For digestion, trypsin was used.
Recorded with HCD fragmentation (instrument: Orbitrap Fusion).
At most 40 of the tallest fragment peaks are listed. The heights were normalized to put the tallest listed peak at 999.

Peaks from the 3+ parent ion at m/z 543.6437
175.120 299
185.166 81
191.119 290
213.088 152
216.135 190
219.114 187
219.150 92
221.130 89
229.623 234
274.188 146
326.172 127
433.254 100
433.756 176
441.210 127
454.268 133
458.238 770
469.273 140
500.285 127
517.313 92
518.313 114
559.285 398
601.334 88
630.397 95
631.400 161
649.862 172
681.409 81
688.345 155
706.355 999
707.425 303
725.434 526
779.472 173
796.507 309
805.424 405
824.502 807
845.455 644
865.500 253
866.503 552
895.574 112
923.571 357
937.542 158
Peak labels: {"y(1)+ +R": 175.12, "y(4)+ +PGE": 458.24, "y(4)++": 229.62, "y(5)+ +T": 559.29, "y(6)+ +F": 706.36, "y(7)+ +V": 805.42, "b(7)+": 725.43, "b(8)+ +V": 824.50, "b(9)+ +V": 923.57, "y(4)-NH3+": 441.21, "y(6)-H2O+": 688.35, "b(7)-H2O+": 707.43, "a(2)+": 185.17, "a(8)+": 796.51, "a(9)+": 895.57}
Call: VLRPGTTVVFTPGER
Conf.: 90%
Mods: none
Calculated monoisotopic mass: 1627.9046 Da
Precursor error: +2.9 ppm
Matched intensity: 56%
Bonds covered: 6 of 14
Precursor neutral mass: 1627.909 Da
Order taken from the database: V1-T7, P12-E14